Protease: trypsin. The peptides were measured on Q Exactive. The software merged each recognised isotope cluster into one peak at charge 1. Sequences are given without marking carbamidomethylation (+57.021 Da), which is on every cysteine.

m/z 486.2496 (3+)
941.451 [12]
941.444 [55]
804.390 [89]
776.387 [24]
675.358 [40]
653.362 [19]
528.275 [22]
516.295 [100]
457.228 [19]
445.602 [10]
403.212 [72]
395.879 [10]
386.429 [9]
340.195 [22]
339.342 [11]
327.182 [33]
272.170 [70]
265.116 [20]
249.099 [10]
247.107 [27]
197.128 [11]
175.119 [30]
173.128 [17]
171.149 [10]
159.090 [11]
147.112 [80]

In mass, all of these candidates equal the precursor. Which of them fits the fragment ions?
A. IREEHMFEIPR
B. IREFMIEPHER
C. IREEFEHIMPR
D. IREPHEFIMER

C
b and y ions matched in the spectrum: 3 for A, 1 for B, 10 for C and 1 for D.

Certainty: confident
Assigned peaks: y1 (175.119); y2 (272.170); y5++ (327.182); y3 (403.212); y4 (516.295); b4 (528.275); y5 (653.362); b5 (675.358); a6 (776.387); b6 (804.390); b7 (941.444)